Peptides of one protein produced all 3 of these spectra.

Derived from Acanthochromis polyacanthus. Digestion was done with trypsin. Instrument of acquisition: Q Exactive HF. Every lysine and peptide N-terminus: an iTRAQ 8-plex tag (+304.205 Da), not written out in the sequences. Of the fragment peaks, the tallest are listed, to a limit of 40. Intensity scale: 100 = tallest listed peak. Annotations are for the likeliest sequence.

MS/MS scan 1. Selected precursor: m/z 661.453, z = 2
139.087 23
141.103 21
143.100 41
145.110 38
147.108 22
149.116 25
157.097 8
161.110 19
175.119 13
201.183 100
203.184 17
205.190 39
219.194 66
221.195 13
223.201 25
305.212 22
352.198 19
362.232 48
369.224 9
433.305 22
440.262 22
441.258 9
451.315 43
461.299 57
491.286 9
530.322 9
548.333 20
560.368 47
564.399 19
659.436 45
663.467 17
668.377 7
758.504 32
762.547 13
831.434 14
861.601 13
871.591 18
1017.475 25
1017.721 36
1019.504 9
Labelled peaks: {"b2": 461.299, "b1": 362.232, "b3": 560.368, "b4": 659.436, "y1": 451.315, "b5": 758.504, "intact tag": 305.212, "a2": 433.305, "y2": 564.399, "b6": 871.591, "y3": 663.467, "y5": 861.601}
Candidate: GVVVVLK (very high)

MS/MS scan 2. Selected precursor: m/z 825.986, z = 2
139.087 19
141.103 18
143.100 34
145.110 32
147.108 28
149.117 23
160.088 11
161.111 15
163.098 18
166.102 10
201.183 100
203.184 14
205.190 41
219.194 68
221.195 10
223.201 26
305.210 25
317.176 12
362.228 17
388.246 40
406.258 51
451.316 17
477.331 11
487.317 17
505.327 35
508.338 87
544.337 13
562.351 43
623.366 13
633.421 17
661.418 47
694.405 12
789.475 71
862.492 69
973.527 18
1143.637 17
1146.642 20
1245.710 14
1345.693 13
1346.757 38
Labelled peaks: {"y2": 508.338, "b5": 789.475, "y6": 862.492, "b1": 406.258, "b4": 661.418, "b3": 562.351, "b2": 505.327, "intact tag": 305.210, "y9": 1146.642, "y7-NH3": 973.527, "y1": 451.316, "b2-H2O": 487.317, "b9": 1143.637, "a4": 633.421, "y10": 1245.710, "y3": 623.366, "b3-H2O": 544.337, "y4": 694.405, "a2": 477.331}
Candidate: TVGVQPAADGK (very high)

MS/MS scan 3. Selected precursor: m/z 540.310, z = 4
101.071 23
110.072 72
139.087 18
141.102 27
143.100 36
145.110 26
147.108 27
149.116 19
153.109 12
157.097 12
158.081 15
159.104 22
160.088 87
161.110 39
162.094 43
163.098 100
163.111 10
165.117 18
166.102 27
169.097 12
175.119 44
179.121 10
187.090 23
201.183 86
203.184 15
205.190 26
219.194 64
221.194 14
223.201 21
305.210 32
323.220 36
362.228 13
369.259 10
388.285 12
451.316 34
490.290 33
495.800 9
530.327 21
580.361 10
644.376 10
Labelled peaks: {"immonium H": 110.072, "y1": 451.316, "b2": 490.290, "intact tag": 305.210, "immonium Q": 101.071, "b4(2+)": 530.327, "b1": 362.228, "y2": 580.361}
Candidate: GQHKPATSYEK (high)

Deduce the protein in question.
Large ribosomal subunit protein eL28 (A0A3Q1GUV7).

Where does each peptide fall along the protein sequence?
TVGVQPAADGK (48-58), GVVVVLK (59-65), GQHKPATSYEK (69-79).

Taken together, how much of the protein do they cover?
The peptides include 29 of the 137 residues of the protein (21%).